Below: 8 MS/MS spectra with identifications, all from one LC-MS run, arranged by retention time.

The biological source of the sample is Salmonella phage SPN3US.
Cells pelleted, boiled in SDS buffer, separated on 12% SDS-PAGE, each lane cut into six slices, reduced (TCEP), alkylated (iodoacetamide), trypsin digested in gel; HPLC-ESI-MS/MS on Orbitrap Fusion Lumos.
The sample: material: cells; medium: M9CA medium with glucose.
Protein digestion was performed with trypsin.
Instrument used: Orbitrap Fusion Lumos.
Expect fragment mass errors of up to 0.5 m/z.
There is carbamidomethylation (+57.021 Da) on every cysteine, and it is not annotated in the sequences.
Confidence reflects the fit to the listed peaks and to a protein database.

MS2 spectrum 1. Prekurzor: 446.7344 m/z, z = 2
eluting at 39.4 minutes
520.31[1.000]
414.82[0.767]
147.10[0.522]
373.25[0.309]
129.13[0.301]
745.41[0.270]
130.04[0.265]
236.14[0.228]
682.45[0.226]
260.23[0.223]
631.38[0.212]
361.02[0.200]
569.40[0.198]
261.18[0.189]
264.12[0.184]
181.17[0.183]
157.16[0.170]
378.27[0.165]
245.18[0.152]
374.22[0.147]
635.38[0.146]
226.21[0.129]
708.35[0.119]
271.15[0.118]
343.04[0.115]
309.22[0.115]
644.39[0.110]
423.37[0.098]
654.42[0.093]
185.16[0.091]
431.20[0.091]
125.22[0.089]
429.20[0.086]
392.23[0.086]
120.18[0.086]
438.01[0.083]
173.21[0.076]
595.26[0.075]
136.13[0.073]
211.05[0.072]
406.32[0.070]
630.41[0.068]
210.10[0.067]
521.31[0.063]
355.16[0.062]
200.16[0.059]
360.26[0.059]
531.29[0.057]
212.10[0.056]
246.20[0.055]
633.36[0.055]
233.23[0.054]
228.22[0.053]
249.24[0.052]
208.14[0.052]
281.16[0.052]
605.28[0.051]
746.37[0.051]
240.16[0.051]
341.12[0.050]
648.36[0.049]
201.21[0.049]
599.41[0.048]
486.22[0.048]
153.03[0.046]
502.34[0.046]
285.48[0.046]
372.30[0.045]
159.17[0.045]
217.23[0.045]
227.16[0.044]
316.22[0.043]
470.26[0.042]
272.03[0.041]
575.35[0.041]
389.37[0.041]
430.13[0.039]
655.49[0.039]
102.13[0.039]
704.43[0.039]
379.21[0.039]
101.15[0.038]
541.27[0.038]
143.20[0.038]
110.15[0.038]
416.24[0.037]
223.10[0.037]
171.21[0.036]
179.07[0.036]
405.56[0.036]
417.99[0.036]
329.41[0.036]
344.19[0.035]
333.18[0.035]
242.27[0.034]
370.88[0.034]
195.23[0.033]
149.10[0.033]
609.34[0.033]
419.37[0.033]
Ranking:
#1 M[Oxidation]PQPYIK | 99%
Modifications: oxidation on M1; Formula: C41H65N9O11S; Bonds covered: 6 of 6
Peak assignments:
a1 120.18
y1-H2O 129.13
Y immonium 136.13
y1 147.10
b2 245.18
y2 260.23
b3-H2O 355.16
b3 or y6++ 373.25
y3 423.37
prec-H2O++ 438.01
b4 470.26
y4 520.31
y4 isotope 521.31
y5-NH3 631.38
b5 633.36
y5 648.36
y6 745.41

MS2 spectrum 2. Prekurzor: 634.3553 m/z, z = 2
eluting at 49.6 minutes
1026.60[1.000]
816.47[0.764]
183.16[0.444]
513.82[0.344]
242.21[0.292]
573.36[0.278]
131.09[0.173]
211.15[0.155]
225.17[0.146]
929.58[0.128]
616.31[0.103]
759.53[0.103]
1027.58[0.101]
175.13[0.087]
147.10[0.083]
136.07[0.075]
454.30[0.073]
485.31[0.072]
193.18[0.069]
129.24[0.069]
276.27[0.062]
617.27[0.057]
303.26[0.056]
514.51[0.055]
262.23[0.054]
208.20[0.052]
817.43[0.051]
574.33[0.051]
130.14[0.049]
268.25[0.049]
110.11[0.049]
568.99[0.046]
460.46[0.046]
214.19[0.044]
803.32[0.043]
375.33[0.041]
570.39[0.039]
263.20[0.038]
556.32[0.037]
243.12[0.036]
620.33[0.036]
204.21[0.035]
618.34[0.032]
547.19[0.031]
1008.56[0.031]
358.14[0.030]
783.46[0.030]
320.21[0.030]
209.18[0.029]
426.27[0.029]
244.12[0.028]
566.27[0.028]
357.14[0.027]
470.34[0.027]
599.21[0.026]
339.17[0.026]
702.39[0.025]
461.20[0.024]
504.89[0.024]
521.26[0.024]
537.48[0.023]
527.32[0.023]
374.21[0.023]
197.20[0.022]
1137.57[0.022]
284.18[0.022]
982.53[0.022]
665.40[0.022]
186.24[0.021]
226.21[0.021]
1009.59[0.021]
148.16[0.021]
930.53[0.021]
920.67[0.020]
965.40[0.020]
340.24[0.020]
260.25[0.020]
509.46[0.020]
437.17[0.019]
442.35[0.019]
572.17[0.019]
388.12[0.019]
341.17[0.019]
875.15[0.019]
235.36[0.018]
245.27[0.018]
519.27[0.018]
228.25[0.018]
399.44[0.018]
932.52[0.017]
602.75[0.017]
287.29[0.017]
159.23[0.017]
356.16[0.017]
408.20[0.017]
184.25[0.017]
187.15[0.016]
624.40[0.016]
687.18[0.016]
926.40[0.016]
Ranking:
#1 IQPIGGEPTTVR | 99%
Modifications: none; Formula: C55H94N16O18; Bonds covered: 8 of 11
Peak assignments:
y1 175.13
a2 214.19
b2-NH3 225.17
b2 242.21
b3 339.17
y3 375.33
y10++ 513.82
y5-NH3 556.32
y5 573.36
y5 isotope 574.33
y6 702.39
y7 759.53
y8 816.47
y8 isotope 817.43
y9 929.58
y9 isotope 930.53
y10-H2O 1008.56
y10 1026.60
y10 isotope 1027.58

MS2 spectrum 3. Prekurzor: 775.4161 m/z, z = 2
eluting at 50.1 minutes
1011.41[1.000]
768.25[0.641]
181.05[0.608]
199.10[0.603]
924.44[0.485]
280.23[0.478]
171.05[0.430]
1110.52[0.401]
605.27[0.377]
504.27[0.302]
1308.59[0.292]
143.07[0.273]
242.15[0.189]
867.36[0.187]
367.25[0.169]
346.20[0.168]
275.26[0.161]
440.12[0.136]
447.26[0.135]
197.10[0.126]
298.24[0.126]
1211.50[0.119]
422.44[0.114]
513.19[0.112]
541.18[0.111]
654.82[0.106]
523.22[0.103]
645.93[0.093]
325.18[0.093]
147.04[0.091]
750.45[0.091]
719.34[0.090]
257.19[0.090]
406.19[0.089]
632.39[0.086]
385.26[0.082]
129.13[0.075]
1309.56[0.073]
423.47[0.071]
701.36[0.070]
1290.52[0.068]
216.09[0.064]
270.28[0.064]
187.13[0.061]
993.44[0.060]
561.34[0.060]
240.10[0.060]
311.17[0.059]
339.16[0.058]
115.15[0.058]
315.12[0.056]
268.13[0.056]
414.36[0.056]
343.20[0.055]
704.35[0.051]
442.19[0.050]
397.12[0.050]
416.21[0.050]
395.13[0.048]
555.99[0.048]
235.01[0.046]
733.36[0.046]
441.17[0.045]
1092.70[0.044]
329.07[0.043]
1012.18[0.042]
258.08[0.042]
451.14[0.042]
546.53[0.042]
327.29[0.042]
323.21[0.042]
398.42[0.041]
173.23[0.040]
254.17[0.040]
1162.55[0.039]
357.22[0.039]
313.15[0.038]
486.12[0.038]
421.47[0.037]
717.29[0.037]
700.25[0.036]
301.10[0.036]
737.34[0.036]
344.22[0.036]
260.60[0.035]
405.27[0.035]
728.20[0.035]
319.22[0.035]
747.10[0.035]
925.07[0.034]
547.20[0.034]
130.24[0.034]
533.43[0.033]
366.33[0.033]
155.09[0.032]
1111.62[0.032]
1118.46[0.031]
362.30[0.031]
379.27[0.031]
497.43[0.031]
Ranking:
#1 AAVPTVSGVYTGTAQK | 99%
Modifications: none; Formula: C68H112N18O23; Bonds covered: 14 of 15
Peak assignments:
y1-H2O 129.13
b2 143.07
y1 147.04
b3 242.15
y2-H2O 257.19
y2 275.26
a4 311.17
b4 339.16
y3 346.20
b5 440.12
b5 isotope 441.17
y4 447.26
y5-H2O 486.12
y5 504.27
y6 605.27
y13-H2O++ 645.93
y13++ 654.82
y14++ 704.35
y7 768.25
y8 867.36
y9 924.44
y10-H2O 993.44
y10 1011.41
y11 1110.52
y11 isotope 1111.62
y12 1211.50
y13-H2O 1290.52
y13 1308.59
y13 isotope 1309.56

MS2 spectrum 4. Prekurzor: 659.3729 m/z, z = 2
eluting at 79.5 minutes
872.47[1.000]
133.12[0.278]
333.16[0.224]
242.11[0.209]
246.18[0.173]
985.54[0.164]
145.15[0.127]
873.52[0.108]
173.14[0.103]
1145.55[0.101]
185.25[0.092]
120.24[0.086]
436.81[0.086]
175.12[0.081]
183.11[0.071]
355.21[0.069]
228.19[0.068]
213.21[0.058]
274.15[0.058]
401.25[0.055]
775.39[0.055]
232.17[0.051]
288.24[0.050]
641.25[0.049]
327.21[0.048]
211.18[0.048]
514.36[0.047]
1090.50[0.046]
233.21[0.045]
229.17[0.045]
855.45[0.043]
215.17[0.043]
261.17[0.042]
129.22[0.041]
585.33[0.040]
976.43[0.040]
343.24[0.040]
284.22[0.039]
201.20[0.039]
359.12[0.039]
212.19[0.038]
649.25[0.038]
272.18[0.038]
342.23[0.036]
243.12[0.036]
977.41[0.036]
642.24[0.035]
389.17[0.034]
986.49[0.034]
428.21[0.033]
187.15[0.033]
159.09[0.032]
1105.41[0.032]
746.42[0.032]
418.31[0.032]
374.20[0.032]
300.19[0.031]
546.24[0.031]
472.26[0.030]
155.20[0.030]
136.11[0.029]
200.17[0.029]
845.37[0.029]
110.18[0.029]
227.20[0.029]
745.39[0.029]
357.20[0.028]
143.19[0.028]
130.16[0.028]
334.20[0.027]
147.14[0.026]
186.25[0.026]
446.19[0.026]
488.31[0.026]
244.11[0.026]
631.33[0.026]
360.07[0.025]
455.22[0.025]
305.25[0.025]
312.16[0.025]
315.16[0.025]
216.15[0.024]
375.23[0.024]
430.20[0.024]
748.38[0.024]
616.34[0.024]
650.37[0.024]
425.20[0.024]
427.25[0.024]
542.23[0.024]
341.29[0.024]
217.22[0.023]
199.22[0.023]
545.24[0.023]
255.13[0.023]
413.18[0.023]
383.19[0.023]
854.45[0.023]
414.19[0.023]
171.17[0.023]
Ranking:
#1 TACLPNFLLLR | 99%
Modifications: only the fixed ones; Formula: C60H100N16O15S; Bonds covered: 8 of 10
Peak assignments:
F immonium 120.24
a2 145.15
b2 173.14
y1 175.12
y2 288.24
b3-H2O 315.16
b3 333.16
y3-H2O 383.19
y3 401.25
b4-H2O 428.21
y7++ 436.81
b4 446.19
y4 514.36
y6 775.39
y7-NH3 855.45
y7 872.47
y7 isotope 873.52
y8 985.54
y8 isotope 986.49
y9 1145.55

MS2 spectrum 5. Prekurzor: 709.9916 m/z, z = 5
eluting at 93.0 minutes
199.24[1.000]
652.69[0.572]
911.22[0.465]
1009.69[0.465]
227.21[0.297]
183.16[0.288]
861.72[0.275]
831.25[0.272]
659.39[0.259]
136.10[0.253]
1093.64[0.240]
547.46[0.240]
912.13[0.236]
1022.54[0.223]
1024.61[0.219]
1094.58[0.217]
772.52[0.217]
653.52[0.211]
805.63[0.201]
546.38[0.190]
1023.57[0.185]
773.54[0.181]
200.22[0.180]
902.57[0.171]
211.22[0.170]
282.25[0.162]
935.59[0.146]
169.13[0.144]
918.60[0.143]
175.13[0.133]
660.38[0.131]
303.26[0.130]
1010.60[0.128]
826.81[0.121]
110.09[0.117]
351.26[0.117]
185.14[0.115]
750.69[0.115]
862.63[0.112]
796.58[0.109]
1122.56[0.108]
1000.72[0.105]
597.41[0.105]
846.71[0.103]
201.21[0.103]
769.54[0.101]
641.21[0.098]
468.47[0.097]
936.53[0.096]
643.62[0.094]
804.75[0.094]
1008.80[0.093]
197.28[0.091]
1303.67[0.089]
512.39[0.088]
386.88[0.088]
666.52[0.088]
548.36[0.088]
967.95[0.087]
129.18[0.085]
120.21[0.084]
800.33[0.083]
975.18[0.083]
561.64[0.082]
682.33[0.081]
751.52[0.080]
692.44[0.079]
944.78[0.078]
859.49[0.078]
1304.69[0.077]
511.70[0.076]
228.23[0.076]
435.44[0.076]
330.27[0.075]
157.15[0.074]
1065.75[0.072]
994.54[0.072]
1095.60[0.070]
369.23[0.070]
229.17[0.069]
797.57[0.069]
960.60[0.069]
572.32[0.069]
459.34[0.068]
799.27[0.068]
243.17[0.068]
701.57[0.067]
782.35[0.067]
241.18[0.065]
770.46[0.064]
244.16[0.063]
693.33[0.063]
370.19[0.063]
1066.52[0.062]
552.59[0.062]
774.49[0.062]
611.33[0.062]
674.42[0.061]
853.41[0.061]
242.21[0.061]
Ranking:
#1 LIEEEALKENTQEVHAIVPVPIASYLLNEKR | 99%
Modifications: none; Formula: C159H261N41O50; Bonds covered: 13 of 30
Peak assignments:
H immonium 110.09
Y immonium 136.10
y1-H2O 157.15
y1 175.13
a2 199.24
b2 227.21
y2 303.26
y5++ 330.27
y6++ 386.88
y7++ 468.47
y4 546.38
y9++ 547.46
y11++ 652.69
y5 659.39
y5 isotope 660.38
y13++ 750.69
y6 772.52
y24-H2O+++ or y24-NH3+++ 911.22
y7 935.59
y7 isotope 936.53
y17++ 960.60
y18++ 1009.69
y8 1022.54
y8 isotope 1023.57
y19-H2O++ 1065.75
y9 1093.64
y11 1303.67
y11 isotope 1304.69

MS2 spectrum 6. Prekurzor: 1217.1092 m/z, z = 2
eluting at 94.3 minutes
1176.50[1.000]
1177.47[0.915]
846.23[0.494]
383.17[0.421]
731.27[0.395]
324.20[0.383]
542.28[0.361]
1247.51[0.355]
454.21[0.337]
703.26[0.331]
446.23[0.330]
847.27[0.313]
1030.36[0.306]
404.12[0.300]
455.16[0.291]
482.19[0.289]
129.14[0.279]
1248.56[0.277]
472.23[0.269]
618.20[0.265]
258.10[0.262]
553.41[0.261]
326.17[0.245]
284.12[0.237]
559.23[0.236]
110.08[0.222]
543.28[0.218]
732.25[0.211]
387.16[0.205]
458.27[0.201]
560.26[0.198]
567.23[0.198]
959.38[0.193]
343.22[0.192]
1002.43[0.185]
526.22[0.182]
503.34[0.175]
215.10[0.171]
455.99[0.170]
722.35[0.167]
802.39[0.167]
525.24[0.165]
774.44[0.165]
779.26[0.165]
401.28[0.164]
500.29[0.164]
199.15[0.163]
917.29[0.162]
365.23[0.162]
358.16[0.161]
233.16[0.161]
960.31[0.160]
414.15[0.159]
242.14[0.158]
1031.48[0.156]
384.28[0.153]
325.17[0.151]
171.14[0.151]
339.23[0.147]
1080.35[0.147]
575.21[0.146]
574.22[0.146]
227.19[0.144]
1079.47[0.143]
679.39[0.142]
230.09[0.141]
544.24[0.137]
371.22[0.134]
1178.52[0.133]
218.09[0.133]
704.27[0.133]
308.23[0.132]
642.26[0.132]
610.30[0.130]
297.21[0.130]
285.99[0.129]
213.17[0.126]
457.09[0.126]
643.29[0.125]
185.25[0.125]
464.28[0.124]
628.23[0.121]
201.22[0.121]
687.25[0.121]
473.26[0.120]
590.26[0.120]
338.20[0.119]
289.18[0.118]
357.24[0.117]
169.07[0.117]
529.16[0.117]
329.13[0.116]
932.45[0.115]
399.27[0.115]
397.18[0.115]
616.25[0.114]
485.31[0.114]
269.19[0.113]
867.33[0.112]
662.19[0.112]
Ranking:
#1 ELTGVAGCDVAIAPPEMYIDLAK | 99%
Modifications: only the fixed ones; Formula: C107H173N25O35S2; Bonds covered: 11 of 22
Peak assignments:
a2 215.10
y2 218.09
b3-H2O 326.17
b4-H2O 383.17
b4-H2O isotope 384.28
b4 401.28
y4 446.23
a5 472.23
b5-H2O 482.19
b5 500.29
y5-NH3 542.28
y5 559.23
b7-H2O 610.30
b7 628.23
y6 722.35
b10 1002.43
y9 1079.47
y10 1176.50
y10 isotope 1177.47
y11 1247.51
y11 isotope 1248.56

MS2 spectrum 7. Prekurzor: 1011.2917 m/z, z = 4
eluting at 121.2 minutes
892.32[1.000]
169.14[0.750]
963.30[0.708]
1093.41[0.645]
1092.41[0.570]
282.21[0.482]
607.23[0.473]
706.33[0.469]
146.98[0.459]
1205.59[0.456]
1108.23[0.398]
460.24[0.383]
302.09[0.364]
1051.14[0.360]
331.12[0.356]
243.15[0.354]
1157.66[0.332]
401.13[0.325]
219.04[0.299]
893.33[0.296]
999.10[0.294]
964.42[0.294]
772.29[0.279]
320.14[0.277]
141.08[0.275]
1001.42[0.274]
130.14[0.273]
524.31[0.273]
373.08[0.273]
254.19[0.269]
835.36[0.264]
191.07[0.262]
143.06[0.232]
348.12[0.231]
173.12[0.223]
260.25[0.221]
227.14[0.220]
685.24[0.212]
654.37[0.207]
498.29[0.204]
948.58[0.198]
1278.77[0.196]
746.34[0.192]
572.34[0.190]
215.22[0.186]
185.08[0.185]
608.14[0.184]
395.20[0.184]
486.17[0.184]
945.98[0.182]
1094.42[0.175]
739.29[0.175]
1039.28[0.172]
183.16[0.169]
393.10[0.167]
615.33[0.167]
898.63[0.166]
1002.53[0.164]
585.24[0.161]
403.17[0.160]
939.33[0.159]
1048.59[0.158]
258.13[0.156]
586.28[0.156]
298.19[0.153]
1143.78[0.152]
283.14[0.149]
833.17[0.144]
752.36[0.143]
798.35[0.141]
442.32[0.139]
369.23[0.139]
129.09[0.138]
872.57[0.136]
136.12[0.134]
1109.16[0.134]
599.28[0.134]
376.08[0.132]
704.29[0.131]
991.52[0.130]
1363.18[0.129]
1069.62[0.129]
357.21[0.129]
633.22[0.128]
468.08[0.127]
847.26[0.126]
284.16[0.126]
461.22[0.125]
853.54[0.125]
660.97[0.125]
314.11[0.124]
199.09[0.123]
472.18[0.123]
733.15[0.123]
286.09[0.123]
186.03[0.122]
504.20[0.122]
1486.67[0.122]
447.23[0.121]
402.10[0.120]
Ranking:
#1 SMTVTTMGQRPTKPLPFQVNVIEPAILEAGEVFEAIK | 99%
Modifications: none; Formula: C182H297N45O54S2; Bonds covered: 19 of 36
Peak assignments:
y1 146.98
a2 191.07
b2 219.04
y3-NH3 314.11
b3 320.14
y3 331.12
b4-H2O 401.13
b4-H2O isotope 402.10
y4 460.24
y4 isotope 461.22
y5 607.23
y5 isotope 608.14
y6 706.33
b7 752.36
y7 835.36
y8 892.32
y8 isotope 893.33
y9 963.30
y9 isotope 964.42
b18++ 1001.42
b19++ 1051.14
y10 1092.41
b10 1093.41
b10 isotope 1094.42
b20++ 1108.23
b21++ 1157.66
y11 1205.59
b23++ 1278.77
y14 1486.67

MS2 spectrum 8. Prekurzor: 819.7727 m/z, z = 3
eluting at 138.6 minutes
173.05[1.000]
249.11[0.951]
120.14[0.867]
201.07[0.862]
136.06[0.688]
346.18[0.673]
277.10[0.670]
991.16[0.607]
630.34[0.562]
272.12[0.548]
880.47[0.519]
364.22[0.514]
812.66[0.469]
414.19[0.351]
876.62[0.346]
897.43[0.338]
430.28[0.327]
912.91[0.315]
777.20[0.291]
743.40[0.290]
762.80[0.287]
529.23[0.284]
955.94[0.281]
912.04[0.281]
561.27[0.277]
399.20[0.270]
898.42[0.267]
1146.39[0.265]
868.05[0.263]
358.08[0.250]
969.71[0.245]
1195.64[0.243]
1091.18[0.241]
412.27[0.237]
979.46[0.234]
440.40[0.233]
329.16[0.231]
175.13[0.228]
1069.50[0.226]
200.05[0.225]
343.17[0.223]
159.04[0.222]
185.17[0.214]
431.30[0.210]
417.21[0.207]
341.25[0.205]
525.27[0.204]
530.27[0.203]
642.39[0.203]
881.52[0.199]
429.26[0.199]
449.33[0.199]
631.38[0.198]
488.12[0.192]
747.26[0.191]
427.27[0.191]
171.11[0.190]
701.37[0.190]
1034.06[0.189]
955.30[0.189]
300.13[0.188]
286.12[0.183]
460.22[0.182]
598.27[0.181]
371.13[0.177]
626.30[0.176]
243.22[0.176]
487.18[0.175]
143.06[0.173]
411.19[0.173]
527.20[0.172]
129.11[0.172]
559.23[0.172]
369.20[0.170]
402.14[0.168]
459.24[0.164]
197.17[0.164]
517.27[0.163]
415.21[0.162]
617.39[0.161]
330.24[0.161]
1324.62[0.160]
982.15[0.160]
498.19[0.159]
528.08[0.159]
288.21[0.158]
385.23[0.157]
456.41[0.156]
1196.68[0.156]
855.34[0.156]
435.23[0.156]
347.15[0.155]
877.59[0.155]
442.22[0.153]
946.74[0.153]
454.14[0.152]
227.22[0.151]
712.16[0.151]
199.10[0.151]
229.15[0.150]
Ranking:
#1 LYSIASAQAEVESEVHITVGVVR | 99%
Modifications: none; Formula: C108H177N29O36; Bonds covered: 16 of 22
Peak assignments:
Y immonium 136.06
y1 175.13
a2 249.11
b2 277.10
b3-H2O 346.18
b3 364.22
y4-H2O 412.27
y4 430.28
b4-H2O 459.24
y5 529.23
y11++ 598.27
y6 630.34
y6 isotope 631.38
y7 743.40
y14++ 777.20
y15++ 812.66
y16++ 876.62
y8 880.47
y8 isotope 881.52
y17++ 912.04
y18++ or b18-H2O++ 955.94
y9 979.46
y19++ 991.16
y21++ 1091.18
y11 1195.64
y11 isotope 1196.68
y12 1324.62